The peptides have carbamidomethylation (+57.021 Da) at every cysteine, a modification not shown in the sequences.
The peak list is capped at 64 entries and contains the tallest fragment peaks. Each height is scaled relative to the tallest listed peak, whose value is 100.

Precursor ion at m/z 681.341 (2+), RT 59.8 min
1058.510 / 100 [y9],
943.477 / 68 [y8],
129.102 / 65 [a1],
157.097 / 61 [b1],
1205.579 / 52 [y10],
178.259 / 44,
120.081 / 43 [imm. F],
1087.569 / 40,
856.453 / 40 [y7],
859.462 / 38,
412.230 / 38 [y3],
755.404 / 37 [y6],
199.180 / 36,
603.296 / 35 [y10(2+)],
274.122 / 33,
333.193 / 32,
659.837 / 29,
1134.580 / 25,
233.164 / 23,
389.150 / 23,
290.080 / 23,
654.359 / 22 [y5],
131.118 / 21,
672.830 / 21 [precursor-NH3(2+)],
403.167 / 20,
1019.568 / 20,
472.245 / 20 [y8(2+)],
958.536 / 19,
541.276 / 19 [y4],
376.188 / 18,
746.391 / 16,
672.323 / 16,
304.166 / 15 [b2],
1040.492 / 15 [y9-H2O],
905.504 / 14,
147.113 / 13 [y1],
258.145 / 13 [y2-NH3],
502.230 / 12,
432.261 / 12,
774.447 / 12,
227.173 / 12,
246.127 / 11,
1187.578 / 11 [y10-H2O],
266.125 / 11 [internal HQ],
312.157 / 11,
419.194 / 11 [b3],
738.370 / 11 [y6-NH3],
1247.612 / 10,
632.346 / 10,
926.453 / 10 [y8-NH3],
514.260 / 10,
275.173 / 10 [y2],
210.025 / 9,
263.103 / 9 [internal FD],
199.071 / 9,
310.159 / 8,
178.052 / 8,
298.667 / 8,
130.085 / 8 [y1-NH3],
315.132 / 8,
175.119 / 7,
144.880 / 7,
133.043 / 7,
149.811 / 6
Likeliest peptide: (carb)-LFDSTTLEHQK - 0.85; alternatively other - 0.15
Modifications: carbamylation on the N-terminus | Molecular formula: C59H92N16O21 | Intensity explained: 53% | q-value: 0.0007 | Source protein: Eukaryotic translation initiation factor 3 subunit I (Eif3i, Q9QZD9) | Species: Mus musculus | Neutral mass: 1360.667 Da

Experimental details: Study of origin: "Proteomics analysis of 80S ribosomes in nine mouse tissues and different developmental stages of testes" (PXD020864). Biological source: Mus musculus. Experimental condition: material: testis; time: adult; extract: 80S ribosome (monosome) proteins. Protein cleavage by trypsin. Setup: Orbitrap Fusion Lumos, HCD.